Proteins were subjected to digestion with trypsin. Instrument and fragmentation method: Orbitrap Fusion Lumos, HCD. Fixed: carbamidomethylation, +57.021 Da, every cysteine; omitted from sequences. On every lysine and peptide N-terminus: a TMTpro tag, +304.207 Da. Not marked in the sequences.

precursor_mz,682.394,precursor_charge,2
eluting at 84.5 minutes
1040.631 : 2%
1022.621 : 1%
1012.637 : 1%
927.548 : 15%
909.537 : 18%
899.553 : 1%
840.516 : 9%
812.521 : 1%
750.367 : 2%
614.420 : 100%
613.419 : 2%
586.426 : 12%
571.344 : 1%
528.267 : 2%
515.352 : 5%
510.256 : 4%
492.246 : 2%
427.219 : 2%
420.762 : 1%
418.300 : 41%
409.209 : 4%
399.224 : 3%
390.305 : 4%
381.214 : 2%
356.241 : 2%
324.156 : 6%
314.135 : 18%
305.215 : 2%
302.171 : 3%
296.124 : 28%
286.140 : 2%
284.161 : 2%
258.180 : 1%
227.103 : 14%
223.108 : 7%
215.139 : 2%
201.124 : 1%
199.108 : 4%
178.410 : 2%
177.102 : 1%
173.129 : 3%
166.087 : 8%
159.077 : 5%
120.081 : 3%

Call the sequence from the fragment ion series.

A precursor at m/z 682.394 with charge 2+ means a neutral mass of 1362.773 Da.

The y-ion series, read from the C-terminus, with a start of 19.018 (water plus a proton):
y1 166.087: +147.069 = F
y2 223.108: +57.021 = G
y3 324.156: +101.048 = T
y? 750.367: +426.211 = a gap that this step does not resolve
MH+ exceeds the last y ion by 613.41, corresponding to a gap that this step does not resolve

Starting from a proton (1.007), the b series reads from the N-terminus:
b1 418.300: +417.293 = L/I with the terminal +304.21
b2 515.352: +97.052 = P
b3 614.420: +99.068 = V
b5 840.516: +226.096 = a gap that could be E + P
b6 927.548: +87.032 = S
b7 1040.631: +113.083 = L/I
Step from the final b ion to the whole peptide (MH+ - H2O): 305.14 = a gap that this step does not resolve

What the steps support is LPV(226.096 Da)SLTGF; they leave the rest open. Any L could be I.

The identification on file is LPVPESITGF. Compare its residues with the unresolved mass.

PE weighs 226.095, for the gap of 226.096.
The whole peptide comes to 1362.772 Da, against 1362.773 measured.

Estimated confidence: 0.99
Ions assigned:
- 120.081: immonium F
- 159.077: int(TG)
- 166.087: y1
- 173.129: int(SI-CO)
- 199.108: int(PE-CO)
- 201.124: int(SI)
- 215.139: int(IT)
- 223.108: y2
- 227.103: int(PE)
- 284.161: int(SIT-H2O)
- 296.124: int(PES-H2O)
- 302.171: int(SIT)
- 305.215: intact tag
- 314.135: int(PES)
- 324.156: y3
- 390.305: a1
- 418.300: b1
- 427.219: int(PESI)
- 510.256: int(PVPES)
- 515.352: b2
- 528.267: int(PESIT)
- 586.426: a3
- 614.420: b3
- 750.367: y7
- 812.521: a5
- 840.516: b5
- 899.553: a6
- 909.537: b6-H2O
- 927.548: b6
- 1012.637: a7
- 1022.621: b7-H2O
- 1040.631: b7